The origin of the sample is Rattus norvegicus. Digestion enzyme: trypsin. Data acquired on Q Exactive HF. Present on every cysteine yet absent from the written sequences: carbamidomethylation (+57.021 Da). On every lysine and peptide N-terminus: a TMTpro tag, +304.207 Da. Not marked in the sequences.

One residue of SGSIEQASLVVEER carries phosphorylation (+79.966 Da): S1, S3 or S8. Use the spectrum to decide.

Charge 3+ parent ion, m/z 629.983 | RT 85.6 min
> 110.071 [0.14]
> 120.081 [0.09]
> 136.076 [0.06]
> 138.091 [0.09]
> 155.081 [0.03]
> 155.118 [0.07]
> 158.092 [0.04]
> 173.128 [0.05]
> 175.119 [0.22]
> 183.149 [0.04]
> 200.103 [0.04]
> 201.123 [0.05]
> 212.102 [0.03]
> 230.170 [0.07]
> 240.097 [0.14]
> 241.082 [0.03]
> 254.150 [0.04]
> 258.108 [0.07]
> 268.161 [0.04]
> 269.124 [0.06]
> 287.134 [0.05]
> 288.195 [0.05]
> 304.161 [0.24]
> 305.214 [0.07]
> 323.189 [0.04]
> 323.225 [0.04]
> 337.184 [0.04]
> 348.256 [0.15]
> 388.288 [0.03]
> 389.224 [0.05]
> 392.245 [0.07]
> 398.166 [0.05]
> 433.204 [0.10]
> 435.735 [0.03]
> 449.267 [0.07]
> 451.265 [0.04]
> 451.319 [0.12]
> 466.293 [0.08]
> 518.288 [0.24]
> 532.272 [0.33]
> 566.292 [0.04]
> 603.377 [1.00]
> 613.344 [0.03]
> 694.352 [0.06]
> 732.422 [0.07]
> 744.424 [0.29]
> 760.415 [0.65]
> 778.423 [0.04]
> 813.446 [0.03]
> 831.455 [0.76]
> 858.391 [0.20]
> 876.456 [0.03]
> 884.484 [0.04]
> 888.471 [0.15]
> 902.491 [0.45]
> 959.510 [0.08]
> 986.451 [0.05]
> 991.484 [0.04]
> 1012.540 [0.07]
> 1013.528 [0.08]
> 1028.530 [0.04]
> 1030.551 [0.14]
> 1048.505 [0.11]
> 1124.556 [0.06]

The signal assigned to b1 at 392.245 and b2 at 449.267 is compatible with S3 and not with S1. Fits S3, not S8: y7 at 831.455, b5 at 858.391 and y8 at 902.491. The answer is S3, corresponding to SGS(ph)IEQASLVVEER.

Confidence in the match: almost certain, 99%
Ion assignments: 158.09 [y1-NH3] | 173.13 [internal SL-CO] | 175.12 [y1] | 200.10 [internal QA] | 201.12 [internal SL] | 240.10 [internal EQ-H2O] | 258.11 [internal EQ] | 287.13 [y2-NH3] | 304.16 [y2] | 305.21 [cleaved tag] | 392.25 [b1] | 433.20 [y3] | 449.27 [b2] | 518.29 [b3-H3PO4] | 532.27 [y4] | 744.42 [y6] | 760.42 [b5-H3PO4] | 813.45 [y7-H2O] | 831.46 [y7] | 858.39 [b5] | 884.48 [y8-H2O] | 888.47 [b6-H3PO4] | 902.49 [y8] | 959.51 [b7-H3PO4] | 986.45 [b6] | 1012.54 [y9-H2O] | 1013.53 [y9-NH3] | 1030.55 [y9]